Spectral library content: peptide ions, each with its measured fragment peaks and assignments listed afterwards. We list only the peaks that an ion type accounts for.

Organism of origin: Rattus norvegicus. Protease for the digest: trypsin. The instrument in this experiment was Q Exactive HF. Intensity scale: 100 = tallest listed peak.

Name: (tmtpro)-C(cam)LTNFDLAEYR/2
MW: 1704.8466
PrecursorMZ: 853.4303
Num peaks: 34
112.087 1 immonium R-NH3
120.081 6 immonium F
136.076 7 immonium Y
158.092 4 y1-NH3
175.119 15 y1
305.215 8 tag ion
321.156 4 y2-NH3
338.182 21 y2
377.145 1 int(NFD)
437.250 3 a1
465.245 9 b1
467.225 1 y3
538.262 2 y4
550.335 2 a2
578.329 5 b2
651.346 42 y5
679.377 5 b3
749.347 2 y6-NH3
766.372 3 y6
793.420 6 b4
844.427 2 parent-H2O 2+
844.918 2 parent-NH3 2+
912.497 1 a5
913.440 3 y7
940.488 3 b5
1010.459 3 y8-NH3
1027.484 5 y8
1055.515 21 b6
1128.532 8 y9
1168.599 5 b7
1239.640 4 b8
1241.617 8 y10
1368.680 5 b9
1705.853 100 parent
Estimated probability: 99%

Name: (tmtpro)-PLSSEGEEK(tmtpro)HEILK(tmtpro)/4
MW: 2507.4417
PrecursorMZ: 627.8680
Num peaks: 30
110.071 40 immonium H
305.215 17 tag ion
451.320 57 y1
564.404 73 y2
677.489 58 y3
699.411 7 int(EK(tmtpro)H)
748.414 4 int(GEEK(tmtpro))
788.523 4 y4-H2O
806.532 42 y4
818.458 9 b5
943.589 26 y5
1004.523 12 b7
1133.566 20 b8
1375.891 8 y6
1504.940 9 y7
1537.873 16 a9
1565.869 16 b9
1674.932 41 a10
1684.916 6 b10-H2O
1691.000 10 y9
1702.926 61 b10
1803.973 25 a11
1813.956 6 b11-H2O
1831.969 93 b11
1917.058 9 a12
1945.055 38 b12
1976.084 4 y12-H2O
2058.142 7 b13
2059.142 13 b13 isotope
2508.449 100 parent
Estimated probability: 99%

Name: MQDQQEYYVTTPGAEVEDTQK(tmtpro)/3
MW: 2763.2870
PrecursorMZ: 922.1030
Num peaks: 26
136.076 27 immonium Y
226.119 19 int(PGA)
258.109 8 int(GAE)
260.106 8 b2
305.215 19 tag ion
327.166 9 int(TPGA)
355.162 40 int(PGAE)
372.151 7 int(QDQ)
375.133 9 b3
421.172 6 int(QEY)
451.320 100 y1
454.230 14 int(PGAEV)
501.194 7 int(DQQE)
562.352 11 y2-NH3
579.380 30 y2
583.271 11 int(PGAEVE)
631.250 7 b5
680.427 41 y3
760.294 14 b6
777.443 5 y4-H2O
795.454 45 y4
906.483 12 y5-H2O
924.496 24 y5
1023.564 28 y6
1086.417 11 b8
1152.607 8 y7
Estimated probability: 99%

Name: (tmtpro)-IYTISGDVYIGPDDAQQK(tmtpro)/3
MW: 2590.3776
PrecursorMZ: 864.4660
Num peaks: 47
136.076 32 immonium Y
213.087 4 int(PD)
260.088 14 int(SGD)
270.109 5 int(GPD)
305.215 8 tag ion
328.114 9 int(PDD)
373.172 3 int(ISGD)
385.136 6 int(GPDD)
390.304 3 a1
399.151 3 int(PDDA)
418.299 15 b1
451.320 35 y1
527.211 2 int(PDDAQ)
561.368 2 y2-H2O
562.352 7 y2-NH3
579.380 25 y2
581.362 12 b2
664.399 11 b3-H2O
682.410 33 b3
689.427 4 y3-H2O
690.411 8 y3-NH3
707.438 15 y3
761.446 2 y4-NH3
767.501 3 a4
777.483 14 b4-H2O
778.476 15 y4
795.494 41 b4
882.527 19 b5
893.502 9 y5
921.538 4 b6-H2O
939.548 3 b6
1008.534 4 y6
1036.565 6 b7-H2O
1054.577 100 b7
1088.558 4 y7-NH3
1105.582 32 y7
1125.649 5 a8
1144.590 2 y8-H2O
1145.579 6 y8-NH3
1153.644 44 b8
1162.603 49 y8
1275.689 11 y9
1288.714 4 a9
1316.708 24 b9
1429.791 7 b10
1438.748 3 y10
1486.809 3 b11
Estimated probability: 99%

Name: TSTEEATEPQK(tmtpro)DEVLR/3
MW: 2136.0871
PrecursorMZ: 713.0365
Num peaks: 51
155.081 1 int(AT-H2O)
161.092 12 a2
171.076 8 b2-H2O
173.092 1 int(AT)
175.119 7 y1
189.087 8 b2
203.103 8 int(TE-CO)
213.087 6 int(TE-H2O)
226.119 2 int(PQ)
231.097 10 int(TE)
241.082 2 int(EE-H2O)
259.092 3 int(EE)
272.124 8 b3-H2O
284.124 3 int(EAT-H2O)
288.203 2 y2
302.135 1 int(EAT)
305.215 1 tag ion
312.119 2 int(EEA-H2O)
330.130 2 int(EEA)
342.130 5 int(TEE-H2O)
360.140 5 int(TEE)
387.271 4 y3
401.168 3 b4-H2O
419.177 2 b4
431.177 2 int(TEEA)
516.314 13 y4
530.209 1 b5-H2O
548.221 1 b5
601.247 1 b6-H2O
631.341 4 y5
658.421 1 int(PQK(tmtpro))
773.448 4 int(PQK(tmtpro)D)
902.491 4 int(PQK(tmtpro)DE)
1001.561 2 int(PQK(tmtpro)DEV)
1063.643 4 y6
1191.702 3 y7
1271.731 4 y8-NH3
1288.755 100 y8
1399.786 7 y9-H2O
1417.797 22 y9
1500.830 2 y10-H2O
1518.844 45 y10
1571.868 6 y11-H2O
1589.881 50 y11
1700.912 13 y12-H2O
1718.923 39 y12
1829.956 8 y13-H2O
1847.966 20 y13
1931.003 2 y14-H2O
1949.014 13 y14
2036.046 2 y15
Estimated probability: 99%